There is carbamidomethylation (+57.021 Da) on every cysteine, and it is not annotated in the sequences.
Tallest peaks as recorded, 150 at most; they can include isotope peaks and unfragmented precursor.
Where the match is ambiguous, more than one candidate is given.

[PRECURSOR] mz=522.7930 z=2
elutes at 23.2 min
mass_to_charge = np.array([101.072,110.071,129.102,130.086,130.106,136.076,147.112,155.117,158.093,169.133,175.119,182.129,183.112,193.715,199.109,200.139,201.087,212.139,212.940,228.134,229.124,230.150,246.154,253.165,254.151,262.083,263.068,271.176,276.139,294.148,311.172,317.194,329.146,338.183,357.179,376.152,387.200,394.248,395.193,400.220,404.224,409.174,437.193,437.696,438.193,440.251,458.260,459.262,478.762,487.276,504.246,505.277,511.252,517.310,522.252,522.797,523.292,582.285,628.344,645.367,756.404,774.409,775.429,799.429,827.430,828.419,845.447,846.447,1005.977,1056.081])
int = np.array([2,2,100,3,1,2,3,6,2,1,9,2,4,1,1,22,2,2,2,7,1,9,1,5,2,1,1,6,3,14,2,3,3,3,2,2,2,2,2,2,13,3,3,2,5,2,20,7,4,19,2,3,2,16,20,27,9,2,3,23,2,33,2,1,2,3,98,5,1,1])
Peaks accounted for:
- y_1 +R, 175.12
- y_2 +A, 246.15
- y_3 +A, 317.19
- y_4 +S, 404.22
- y_5 +L, 517.31
- y_6 +Q, 645.37
- y_7 +E, 774.41
- y_8 +A, 845.45
- y_9²⁺ +K, 487.28
- b_2 +AK, 200.14
- b_3 +A, 271.18
- b_4 +E, 400.22
- b_8, 799.43
- y_1-NH3, 158.09
- y_4-NH3, 387.20
- y_6-NH3, 628.34
- y_7-H2O, 756.40
- y_8-H2O, 827.43
- y_8-NH3, 828.42
- y_9-NH3²⁺, 478.76
- b_2-H2O, 182.13
- b_2-NH3, 183.11
- b_3-H2O, 253.17
- b_3-NH3, 254.15
- b_5-NH3, 511.25
- p²⁺, 522.80
- internal AE, 201.09
- internal AEQ, 329.15
- immonium Q, 101.07
- y_8 M+1, 846.45
Suggested sequence: AKAEQLSAAR, probability 99%
Mods: none | Chemical formula: C43H77N15O15 | Calculated monoisotopic mass: 1043.5724 Da | Error: -0.9 ppm | Cleavages seen: 9 of 9 | Protein's organism: Mus musculus

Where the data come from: The specimen is from Mus musculus. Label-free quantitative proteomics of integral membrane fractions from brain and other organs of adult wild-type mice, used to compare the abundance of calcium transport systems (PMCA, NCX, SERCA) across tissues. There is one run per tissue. Sample conditions: genotype: wild type; material: heart; extract: integral membrane fraction (carbonate-extracted); time: adult. Proteins were subjected to digestion with trypsin.